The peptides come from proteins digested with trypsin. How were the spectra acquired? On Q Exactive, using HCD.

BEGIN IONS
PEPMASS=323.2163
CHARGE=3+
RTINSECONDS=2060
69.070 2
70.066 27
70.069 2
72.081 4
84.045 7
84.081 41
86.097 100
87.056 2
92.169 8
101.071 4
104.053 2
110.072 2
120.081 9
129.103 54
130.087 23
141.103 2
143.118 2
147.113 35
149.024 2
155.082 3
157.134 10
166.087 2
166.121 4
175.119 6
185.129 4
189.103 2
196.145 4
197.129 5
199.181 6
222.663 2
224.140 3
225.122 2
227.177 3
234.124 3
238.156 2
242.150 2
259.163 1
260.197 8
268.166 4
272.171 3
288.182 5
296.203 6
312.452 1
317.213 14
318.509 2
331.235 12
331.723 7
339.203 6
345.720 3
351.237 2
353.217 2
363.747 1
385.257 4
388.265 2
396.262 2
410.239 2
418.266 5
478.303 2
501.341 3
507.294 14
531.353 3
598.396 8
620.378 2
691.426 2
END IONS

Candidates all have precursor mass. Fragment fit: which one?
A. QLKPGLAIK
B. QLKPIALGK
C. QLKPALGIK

A = QLKPGLAIK. Matched b and y ion counts: 9 for A, 6 for B and 7 for C.

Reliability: 0.99
Fragment matches:
mz,ion
147.113,y1
260.197,y2
331.235,y3
166.121,y3^2+
222.663,y4^2+
501.341,y5
598.396,y6
363.747,y7^2+
242.150,b2
129.103,y1-H2O
130.087,y1-NH3
224.140,b2-H2O
225.122,b2-NH3
353.217,b3-NH3
507.294,b5-NH3
620.378,b6-NH3
345.720,b7-H2O^2+
101.071,a1
317.213,prec-H2O^3+
155.082,PG internal
157.134,LA-CO internal
185.129,LA internal
268.166,PGL internal
339.203,PGLA internal
396.262,LKPG internal
70.066,immonium P
84.045,immonium Q-NH3
84.081,immonium K-NH3
86.097,immonium L/I